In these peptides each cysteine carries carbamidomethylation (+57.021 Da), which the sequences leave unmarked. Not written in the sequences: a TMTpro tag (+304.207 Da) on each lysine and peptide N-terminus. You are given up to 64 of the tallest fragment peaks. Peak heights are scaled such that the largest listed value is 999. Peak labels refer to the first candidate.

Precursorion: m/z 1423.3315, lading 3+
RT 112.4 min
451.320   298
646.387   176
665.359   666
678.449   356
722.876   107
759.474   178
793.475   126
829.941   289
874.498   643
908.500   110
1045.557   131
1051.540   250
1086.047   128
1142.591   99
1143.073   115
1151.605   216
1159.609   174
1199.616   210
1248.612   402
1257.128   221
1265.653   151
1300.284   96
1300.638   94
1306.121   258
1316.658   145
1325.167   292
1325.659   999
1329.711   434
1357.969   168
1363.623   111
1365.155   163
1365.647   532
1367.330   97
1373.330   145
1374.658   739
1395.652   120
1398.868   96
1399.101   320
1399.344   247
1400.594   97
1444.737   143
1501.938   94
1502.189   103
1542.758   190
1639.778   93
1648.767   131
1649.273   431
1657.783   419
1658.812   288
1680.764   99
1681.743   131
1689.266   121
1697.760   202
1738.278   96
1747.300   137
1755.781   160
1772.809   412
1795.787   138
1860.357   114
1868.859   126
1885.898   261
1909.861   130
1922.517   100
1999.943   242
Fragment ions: 451.320 y1+; 678.449 y3+; 793.475 y4+; 908.500 y5+; 1045.557 y6+; 1159.609 y7+; 1329.711 y9+; 665.359 y9++; 1444.737 y10+; 722.876 y10++; 829.941 y12++; 1051.540 y16++; 1248.612 y19++; 1306.121 y20++; 1363.623 y21++; 1502.189 y23++; 1697.760 y26++; 646.387 b3+; 759.474 b4+; 874.498 b5+; 1151.605 b7+; 1265.653 b8+; 1542.758 b10+; 1657.783 b11+; 1772.809 b12+; 1885.898 b13+; 1999.943 b14+; 1680.764 b26++; 1738.278 b27++; 1795.787 b28++; 1142.591 y7-NH3+; 1086.047 y17-H3PO4++; 1143.073 y18-H3PO4++; 1199.616 y19-H3PO4++; 1257.128 y20-H3PO4++; 1648.767 y26-H3PO4++; 1639.778 b11-H2O+; 1755.781 b12-NH3+; 1868.859 b13-NH3+; 1689.266 b27-H3PO4++; 1860.357 b30-H3PO4++; 1649.273 y26-H3PO4++ isotope
Peptide candidates:
  NNIIDNYNNYDDINS(ph)SNEITIDGLNHDDNIK 75%
  NNIIDNYNNYDDINSS(ph)NEITIDGLNHDDNIK 20%

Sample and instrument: Biological source: Plasmodium falciparum 3D7. Sample conditions: strain: 3D7; material: schizonts; treatment: compound 2 for 2 h then washout for 15 min; extract: phosphopeptides (SMOAC TiO2 and Fe-NTA), high pH reversed-phase fraction; tmt mix: PKG-GFP control, pkg T695A and pkg T695E lines (rapamycin treated), 3 biological x 2 technical replicates; fraction: 4. Proteolytic enzyme: trypsin. MS/MS on Orbitrap Eclipse, fragmentation by CID.